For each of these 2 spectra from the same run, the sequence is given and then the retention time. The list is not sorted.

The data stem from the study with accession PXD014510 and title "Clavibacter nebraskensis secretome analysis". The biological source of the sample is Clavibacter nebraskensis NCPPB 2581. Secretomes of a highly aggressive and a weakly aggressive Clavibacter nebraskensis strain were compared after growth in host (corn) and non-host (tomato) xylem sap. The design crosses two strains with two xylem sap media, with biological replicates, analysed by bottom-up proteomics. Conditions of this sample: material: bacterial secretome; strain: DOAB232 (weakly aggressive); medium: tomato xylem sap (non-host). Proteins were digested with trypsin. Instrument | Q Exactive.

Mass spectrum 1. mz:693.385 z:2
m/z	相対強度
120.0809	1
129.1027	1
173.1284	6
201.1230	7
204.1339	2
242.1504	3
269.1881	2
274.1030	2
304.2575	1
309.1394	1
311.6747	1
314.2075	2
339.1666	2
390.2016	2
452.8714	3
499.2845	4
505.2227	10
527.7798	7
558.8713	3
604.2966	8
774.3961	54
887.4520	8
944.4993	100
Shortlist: {"SLLQGLGLVDADGK": "99%"}
Fragment matches: y2 (204.1339); y4 (390.2016); y5 (505.2227); y6 (604.2966); y8 (774.3961); y10 (944.4993); b2 (201.1230); b3 (314.2075); b5 (499.2845); y1-18 (129.1027); y11-18^2 (527.7798); a2 (173.1284); int. LQ (242.1504)
RT: 53.1 min

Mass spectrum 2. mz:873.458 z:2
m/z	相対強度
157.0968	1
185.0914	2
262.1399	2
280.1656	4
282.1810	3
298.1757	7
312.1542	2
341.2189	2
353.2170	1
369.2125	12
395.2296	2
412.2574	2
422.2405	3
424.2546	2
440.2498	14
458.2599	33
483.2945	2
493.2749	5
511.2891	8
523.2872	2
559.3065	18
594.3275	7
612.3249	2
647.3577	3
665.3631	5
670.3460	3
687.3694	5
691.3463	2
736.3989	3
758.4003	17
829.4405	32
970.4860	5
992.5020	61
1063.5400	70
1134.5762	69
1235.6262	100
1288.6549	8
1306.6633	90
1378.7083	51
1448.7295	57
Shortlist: {"SPLAAATAAYAAQTPVDK": "99%"}
Fragment matches: y2 (262.1399); y4 (458.2599); y5 (559.3065); y6 (687.3694); y7 (758.4003); y8 (829.4405); y9 (992.5020); y10 (1063.5400); y11 (1134.5762); y12 (1235.6262); y13 (1306.6633); y15 (1448.7295); b2 (185.0914); b3 (298.1757); b4 (369.2125); b5 (440.2498); b6 (511.2891); b14 (1288.6549); y6-17 (670.3460); b3-18 (280.1656); b5-18 (422.2405); b6-18 (493.2749); b7-18 (594.3275); b8-18 (665.3631); b9-18 (736.3989); a2 (157.0968); a4 (341.2189); a5 (412.2574); a6 (483.2945); int. PLA (282.1810); int. PVD (312.1542); int. PLAA (353.2170); int. PLAAA (424.2546)
RT: 41.9 min